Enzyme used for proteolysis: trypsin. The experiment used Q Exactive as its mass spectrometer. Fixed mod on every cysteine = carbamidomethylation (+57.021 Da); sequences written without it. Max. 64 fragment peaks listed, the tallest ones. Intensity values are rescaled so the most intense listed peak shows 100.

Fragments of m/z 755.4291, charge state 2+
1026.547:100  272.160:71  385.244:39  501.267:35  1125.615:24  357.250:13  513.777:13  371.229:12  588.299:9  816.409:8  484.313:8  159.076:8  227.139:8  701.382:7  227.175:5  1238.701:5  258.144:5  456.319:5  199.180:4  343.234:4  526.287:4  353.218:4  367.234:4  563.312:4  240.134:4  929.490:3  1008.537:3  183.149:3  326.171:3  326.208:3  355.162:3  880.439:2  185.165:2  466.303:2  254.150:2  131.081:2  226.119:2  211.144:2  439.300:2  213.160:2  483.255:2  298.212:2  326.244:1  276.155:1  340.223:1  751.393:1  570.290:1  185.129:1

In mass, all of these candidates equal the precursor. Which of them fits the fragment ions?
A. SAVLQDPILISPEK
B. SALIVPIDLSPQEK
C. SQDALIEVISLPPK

SALIVPIDLSPQEK, option B. The b and y ions that match come to 4 for A, 15 for B and 0 for C.

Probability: 99%
Annotation: 1026.547 is y9; 272.160 is b3; 385.244 is b4; 501.267 is y4; 1125.615 is y10; 357.250 is a4; 513.777 is y9(2+); 588.299 is y5; 816.409 is y7; 484.313 is b5; 159.076 is b2; 701.382 is y6; 227.175 is internal LI; 1238.701 is y11; 258.144 is y2-18; 456.319 is a5; 199.180 is internal LI-28; 526.287 is internal PIDLS; 367.234 is b4-18; 563.312 is y10(2+); 929.490 is y8; 1008.537 is y9-18; 183.149 is internal PI-28; 326.171 is internal PID; 355.162 is internal PQE; 185.165 is internal IV-28; 466.303 is b5-18; 254.150 is b3-18; 131.081 is a2; 226.119 is internal PQ; 211.144 is internal PI; 213.160 is internal IV; 483.255 is y4-18; 298.212 is internal ALI; 326.244 is internal LIV; 276.155 is y2; 570.290 is y5-18; 185.129 is internal AL